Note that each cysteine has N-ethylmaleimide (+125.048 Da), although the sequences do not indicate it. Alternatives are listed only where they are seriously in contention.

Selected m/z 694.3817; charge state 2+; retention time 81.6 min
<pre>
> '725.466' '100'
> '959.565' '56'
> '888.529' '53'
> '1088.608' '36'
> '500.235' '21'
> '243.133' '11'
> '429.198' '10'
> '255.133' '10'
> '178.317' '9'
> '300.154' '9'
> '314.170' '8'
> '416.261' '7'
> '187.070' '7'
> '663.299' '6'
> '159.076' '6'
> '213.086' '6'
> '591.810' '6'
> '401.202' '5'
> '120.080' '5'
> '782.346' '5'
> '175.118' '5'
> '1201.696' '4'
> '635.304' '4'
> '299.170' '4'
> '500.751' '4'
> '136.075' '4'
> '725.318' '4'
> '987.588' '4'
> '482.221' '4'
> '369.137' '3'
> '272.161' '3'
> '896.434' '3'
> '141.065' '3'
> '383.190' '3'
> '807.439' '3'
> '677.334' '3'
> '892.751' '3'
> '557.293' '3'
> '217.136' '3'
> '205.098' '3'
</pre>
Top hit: N(deam)ALEAYPLVGAIR
ID confidence: 98%
Lower-ranked matches: none
Formula: C63H102N16O19
Monoisotopic mass: 1386.7507 Da
Explained intensity: 81%
Bonds covered: 7 of 12
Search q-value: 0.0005
Order taken from the database: N1-A2, P7-V9, G10-I12
What each peak is: [(136.075, "imm. Y"), (159.076, "a2"), (175.118, "y1"), (187.070, "b2"), (243.133, "internal LE"), (272.161, "a3"), (300.154, "b3"), (314.170, "internal ALE"), (401.202, "a4"), (416.261, "y4"), (429.198, "b4"), (482.221, "b5-H2O"), (500.235, "b5"), (635.304, "a6"), (663.299, "b6"), (725.466, "y7"), (888.529, "y8"), (959.565, "y9"), (1088.608, "y10"), (1201.696, "y11")]

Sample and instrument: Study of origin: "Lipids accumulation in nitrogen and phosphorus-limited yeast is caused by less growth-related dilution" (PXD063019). The study's record names Yarrowia lipolytica and Rhodotorula toruloides. Experimental condition: strain: IFO0880; material: cells; method: label-free data-dependent acquisition, Orbitrap Fusion Lumos. The proteins were cleaved with trypsin. The data were collected using HCD fragmentation.